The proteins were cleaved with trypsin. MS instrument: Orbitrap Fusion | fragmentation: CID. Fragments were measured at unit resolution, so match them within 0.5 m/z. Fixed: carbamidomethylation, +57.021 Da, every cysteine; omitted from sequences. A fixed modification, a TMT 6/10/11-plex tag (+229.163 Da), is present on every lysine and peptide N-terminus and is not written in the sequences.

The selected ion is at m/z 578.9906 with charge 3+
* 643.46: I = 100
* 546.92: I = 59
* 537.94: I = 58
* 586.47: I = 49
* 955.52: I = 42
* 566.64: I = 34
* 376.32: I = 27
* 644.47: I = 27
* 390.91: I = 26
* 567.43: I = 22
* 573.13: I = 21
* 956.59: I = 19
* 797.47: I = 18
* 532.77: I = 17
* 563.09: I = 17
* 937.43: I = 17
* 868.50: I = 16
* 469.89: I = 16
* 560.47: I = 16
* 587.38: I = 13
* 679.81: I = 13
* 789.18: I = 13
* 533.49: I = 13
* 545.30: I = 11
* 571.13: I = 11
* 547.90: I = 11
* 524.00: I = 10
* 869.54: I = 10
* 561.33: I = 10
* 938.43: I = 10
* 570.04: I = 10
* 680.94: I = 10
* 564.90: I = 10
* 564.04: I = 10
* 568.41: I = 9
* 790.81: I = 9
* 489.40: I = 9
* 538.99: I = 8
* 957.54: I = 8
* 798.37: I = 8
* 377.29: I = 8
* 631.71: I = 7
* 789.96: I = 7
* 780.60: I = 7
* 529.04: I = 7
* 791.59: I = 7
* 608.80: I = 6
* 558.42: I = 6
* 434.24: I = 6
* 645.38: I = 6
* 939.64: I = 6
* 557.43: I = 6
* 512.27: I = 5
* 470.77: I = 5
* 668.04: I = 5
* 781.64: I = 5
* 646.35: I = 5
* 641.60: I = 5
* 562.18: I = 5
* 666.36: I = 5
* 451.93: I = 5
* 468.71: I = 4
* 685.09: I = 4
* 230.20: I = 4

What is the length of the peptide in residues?
Number of residues: 12.

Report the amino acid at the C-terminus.
It is lysine (K).

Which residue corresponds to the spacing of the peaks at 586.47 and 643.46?
The gap comes to 56.99. The residue that fits is glycine (G), residue mass 57.02.

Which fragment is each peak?
mz,ion
376.32,y1
377.29,b1
390.91,y5++
469.89,y7++
489.40,y2
537.94,b8-H2O++
546.92,b8++
573.13,precursor-H2O+++
586.47,y3
587.38,y3 13C
643.46,y4
644.47,y4 13C
780.60,y5
797.47,b5
798.37,b5 13C
868.50,b6
869.54,b6 13C
955.52,b7
956.59,b7 13C

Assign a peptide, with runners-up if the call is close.
* FSGFEASHGPIK - firm

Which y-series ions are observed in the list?
y1, y2, y3, y4, y5 and y7.

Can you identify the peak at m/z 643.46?
For m/z 643.46, the assignment is y4: the last 4 residues (GPIK), charge 1+.

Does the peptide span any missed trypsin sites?
None.